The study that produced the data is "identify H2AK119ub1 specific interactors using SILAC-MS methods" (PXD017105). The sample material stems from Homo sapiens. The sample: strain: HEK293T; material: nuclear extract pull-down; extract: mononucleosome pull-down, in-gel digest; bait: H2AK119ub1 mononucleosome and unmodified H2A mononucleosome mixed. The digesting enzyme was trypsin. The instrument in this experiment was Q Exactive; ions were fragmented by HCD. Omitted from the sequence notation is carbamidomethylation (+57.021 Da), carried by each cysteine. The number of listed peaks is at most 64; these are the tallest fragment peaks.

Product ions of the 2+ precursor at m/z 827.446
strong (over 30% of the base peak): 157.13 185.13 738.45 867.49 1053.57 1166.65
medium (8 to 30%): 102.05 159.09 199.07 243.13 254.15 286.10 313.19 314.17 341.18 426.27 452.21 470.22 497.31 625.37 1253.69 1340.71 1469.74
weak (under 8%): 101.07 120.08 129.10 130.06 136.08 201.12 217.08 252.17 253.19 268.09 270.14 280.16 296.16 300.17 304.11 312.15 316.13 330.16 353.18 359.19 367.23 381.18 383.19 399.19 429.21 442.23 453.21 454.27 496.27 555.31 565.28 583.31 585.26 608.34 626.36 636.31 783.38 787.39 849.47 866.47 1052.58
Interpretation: ALESSLWELQALQR[Label:13C(6)15N(4)] (confidence 0.99)
Elemental formula: C67[13C]6H118N16[15N]4O23 | Theoretical neutral mass: 1652.8761 Da | Bonds covered: 12 of 13 | Protein: Nucleolar complex protein 4 homolog (NOC4L, Q9BVI4) | Taxon: Homo sapiens
Ions assigned:
m/z 313.19: y2+
m/z 426.27: y3+
m/z 497.31: y4+
m/z 625.37: y5+
m/z 738.45: y6+
m/z 867.49: y7+
m/z 1053.57: y8+
m/z 1166.65: y9+
m/z 1253.69: y10+
m/z 1340.71: y11+
m/z 185.13: b2+
m/z 314.17: b3+
m/z 787.39: b7+
m/z 1469.74: b13+
m/z 608.34: y5-NH3+
m/z 849.47: y7-H2O+
m/z 296.16: b3-H2O+
m/z 383.19: b4-H2O+
m/z 470.22: b5-H2O+
m/z 583.31: b6-H2O+
m/z 157.13: a2+
m/z 199.07: ES-H2O internal
m/z 201.12: SL internal
m/z 217.08: ES internal
m/z 243.13: LE internal
m/z 286.10: ESS-H2O internal
m/z 300.17: LW internal
m/z 304.11: ESS internal
m/z 312.15: LES-H2O internal
m/z 316.13: WE internal
m/z 330.16: LES internal
m/z 429.21: LWE internal
m/z 442.23: ELQA internal
m/z 101.07: immonium Q
m/z 102.05: immonium E
m/z 159.09: immonium W